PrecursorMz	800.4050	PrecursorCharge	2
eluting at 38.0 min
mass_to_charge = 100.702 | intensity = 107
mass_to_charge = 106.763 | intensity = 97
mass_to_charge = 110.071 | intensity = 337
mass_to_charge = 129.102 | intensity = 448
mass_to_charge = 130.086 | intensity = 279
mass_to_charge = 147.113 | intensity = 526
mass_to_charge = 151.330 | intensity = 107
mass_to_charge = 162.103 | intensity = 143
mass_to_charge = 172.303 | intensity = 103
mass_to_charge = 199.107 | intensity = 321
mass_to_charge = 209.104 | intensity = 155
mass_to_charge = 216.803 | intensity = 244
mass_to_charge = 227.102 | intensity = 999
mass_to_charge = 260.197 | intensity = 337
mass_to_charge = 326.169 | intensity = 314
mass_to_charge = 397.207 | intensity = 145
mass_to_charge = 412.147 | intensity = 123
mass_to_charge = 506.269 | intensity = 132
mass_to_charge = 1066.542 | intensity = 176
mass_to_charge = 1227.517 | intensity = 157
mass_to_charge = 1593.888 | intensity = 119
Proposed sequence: PEVAHTEYGNEILK
Est. probability: 99%
Modified residues: none
Calculated mass: 1598.7940 Da
Cleavages seen: 7 of 13
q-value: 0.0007
Species: Methanocaldococcus jannaschii
Measured neutral mass: 1598.795 Da
Assignments: 147.113 y1 | 260.197 y2 | 1066.542 y9 | 227.102 b2 | 326.169 b3 | 397.207 b4 | 1227.517 b11 | 129.102 y1-H2O | 130.086 y1-NH3 | 199.107 a2 | 209.104 int AH | 110.071 imm H

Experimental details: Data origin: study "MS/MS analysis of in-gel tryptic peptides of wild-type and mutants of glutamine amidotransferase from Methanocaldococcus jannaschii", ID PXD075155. Organism of origin: Methanocaldococcus jannaschii. Digest: trypsin. These spectra were measured on Q Exactive HF.